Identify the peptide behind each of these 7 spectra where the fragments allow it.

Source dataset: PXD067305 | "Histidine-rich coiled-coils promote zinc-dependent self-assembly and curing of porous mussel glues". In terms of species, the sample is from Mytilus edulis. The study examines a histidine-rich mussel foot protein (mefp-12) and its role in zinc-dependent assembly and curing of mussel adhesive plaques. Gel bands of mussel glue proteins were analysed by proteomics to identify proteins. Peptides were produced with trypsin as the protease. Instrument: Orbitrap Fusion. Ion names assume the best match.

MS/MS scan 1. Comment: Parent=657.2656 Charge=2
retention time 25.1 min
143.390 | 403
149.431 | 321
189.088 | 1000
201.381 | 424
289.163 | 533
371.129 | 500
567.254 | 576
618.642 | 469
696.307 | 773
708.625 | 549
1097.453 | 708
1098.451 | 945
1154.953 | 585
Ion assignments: 189.088: a2, 289.163: y3, 567.254: y5, 696.307: y6, 1097.453: y10, 1098.451: y10 iso1
Proposed peptide: SESDAQEYDGGR, 90%
Bonds covered: 4 of 11
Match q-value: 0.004
Taxon: Mytilus edulis
Order not fixed by the main ion series: S1-E2, S3-Q6, Y8-D9, G10-R12

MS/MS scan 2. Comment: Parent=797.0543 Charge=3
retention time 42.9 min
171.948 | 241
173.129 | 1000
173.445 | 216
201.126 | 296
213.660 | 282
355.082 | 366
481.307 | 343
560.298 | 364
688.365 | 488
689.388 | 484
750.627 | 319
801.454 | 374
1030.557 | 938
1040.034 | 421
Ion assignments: 173.129: a2, 201.126: b2, 560.298: y5, 688.365: y6, 801.454: y7, 1030.557: y9
Proposed peptide: SIQTENDLDNTQTQLQDVQAK, 90%
Bonds covered: 5 of 20
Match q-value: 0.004
Order not fixed by the main ion series: S1-I2, Q3-Q12, T13-Q14, D17-K21

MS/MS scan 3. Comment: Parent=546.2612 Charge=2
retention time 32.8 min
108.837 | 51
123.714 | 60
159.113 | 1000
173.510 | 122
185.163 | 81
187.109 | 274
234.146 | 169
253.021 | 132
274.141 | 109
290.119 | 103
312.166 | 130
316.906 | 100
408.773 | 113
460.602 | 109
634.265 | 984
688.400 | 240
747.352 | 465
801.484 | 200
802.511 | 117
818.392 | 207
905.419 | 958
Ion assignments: 159.113: a2, 187.109: b2, 274.141: b3, 312.166: y3-NH3, 634.265: y6, 747.352: y7, 818.392: y8, 905.419: y9
Proposed peptide: SVSALGSC[+58.0055]GPR, 90%
Bonds covered: 4 of 10
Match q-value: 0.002
Order not fixed by the main ion series: S1-V2, G6-R11

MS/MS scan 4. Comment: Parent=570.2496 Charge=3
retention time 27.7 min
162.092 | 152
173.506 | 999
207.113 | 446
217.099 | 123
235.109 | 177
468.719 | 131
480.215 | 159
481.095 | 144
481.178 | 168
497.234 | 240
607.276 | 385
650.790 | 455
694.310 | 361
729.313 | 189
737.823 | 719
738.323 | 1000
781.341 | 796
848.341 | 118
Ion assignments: 207.113: a2, 217.099: b2-H2O, 235.109: b2, 468.719: y9++, 497.234: y10++, 607.276: y12++, 650.790: y13++, 694.310: y14++, 729.313: y15-NH3++, 737.823: y15++, 738.323: y15++ iso1, 781.341: y16++
Proposed peptide: FSSSSGYGGGSSRVC[+58.0055]GR, 90%
Bonds covered: 7 of 16
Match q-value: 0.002
Taxon: Homo sapiens
Order not fixed by the main ion series: G6-Y7, G9-R17

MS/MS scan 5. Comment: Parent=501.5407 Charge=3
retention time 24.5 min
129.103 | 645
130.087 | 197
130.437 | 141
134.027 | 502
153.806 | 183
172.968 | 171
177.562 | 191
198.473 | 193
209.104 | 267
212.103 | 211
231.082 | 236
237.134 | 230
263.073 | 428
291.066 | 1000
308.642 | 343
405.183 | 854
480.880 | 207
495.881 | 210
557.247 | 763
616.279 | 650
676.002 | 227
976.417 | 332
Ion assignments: 129.103: y1-H2O, 130.087: y1-NH3, 134.027: a1, 209.104: HA internal, 212.103: PN internal, 237.134: VH internal, 263.073: a2, 291.066: b2, 308.642: y5++, 405.183: y3, 557.247: y9++, 616.279: y5
Proposed peptide: C[+58.0055]EVHAC[+58.0055]KPNPC[+58.0055]K, 90%
Bonds covered: 4 of 11
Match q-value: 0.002
Order not fixed by the main ion series: C1-E2, H4-K7, P8-N9, P10-K12

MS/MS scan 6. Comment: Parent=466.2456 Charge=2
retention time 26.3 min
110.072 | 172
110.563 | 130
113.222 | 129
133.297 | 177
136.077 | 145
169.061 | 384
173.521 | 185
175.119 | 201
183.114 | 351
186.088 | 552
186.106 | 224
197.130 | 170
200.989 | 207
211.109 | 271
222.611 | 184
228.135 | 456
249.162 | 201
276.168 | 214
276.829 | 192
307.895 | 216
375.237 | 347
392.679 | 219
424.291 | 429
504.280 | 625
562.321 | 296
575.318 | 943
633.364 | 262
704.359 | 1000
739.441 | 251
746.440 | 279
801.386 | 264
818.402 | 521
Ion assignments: none
Proposed peptide: unidentified

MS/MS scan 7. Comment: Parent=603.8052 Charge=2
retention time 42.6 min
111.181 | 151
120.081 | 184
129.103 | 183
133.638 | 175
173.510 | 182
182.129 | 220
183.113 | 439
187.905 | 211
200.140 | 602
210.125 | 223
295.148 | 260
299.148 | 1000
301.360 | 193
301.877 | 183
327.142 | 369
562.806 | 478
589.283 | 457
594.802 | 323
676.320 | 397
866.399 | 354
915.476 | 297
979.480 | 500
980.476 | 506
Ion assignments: none
Proposed peptide: not identified